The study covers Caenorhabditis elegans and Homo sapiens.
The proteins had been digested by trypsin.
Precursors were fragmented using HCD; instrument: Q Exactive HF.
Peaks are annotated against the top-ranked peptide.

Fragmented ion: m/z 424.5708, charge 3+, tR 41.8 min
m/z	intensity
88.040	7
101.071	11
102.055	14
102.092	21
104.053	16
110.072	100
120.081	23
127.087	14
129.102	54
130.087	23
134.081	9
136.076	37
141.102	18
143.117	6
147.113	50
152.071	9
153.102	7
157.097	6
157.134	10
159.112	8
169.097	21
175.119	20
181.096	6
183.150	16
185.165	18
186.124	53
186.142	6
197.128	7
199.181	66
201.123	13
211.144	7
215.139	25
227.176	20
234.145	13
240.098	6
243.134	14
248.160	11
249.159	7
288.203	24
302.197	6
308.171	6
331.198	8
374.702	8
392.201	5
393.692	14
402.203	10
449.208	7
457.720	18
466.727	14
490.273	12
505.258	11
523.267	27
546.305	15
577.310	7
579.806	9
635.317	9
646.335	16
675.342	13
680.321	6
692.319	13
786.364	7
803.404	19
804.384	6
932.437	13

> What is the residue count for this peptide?
10 residues in total.

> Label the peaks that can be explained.
147.113 y1; 546.305 y4; 675.342 y5; 803.404 y6; 402.203 y6²⁺; 932.437 y7; 466.727 y7²⁺; 523.267 y8²⁺; 579.806 y9²⁺; 227.176 b2; 129.102 y1-H2O; 130.087 y1-NH3; 786.364 y6-NH3; 393.692 y6-NH3²⁺; 457.720 y7-H2O²⁺; 199.181 a2; 88.040 D immonium; 101.071 Q immonium; 102.055 E immonium

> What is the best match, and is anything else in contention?
LLLEQEQRDK (prob. 99%)

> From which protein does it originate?
Serine palmitoyltransferase 1 (sptl-1, P91079, Caenorhabditis elegans), residues 208 to 217.

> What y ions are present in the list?
y1, y4, y5, y6, y7, y8 and y9.

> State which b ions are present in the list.
b2.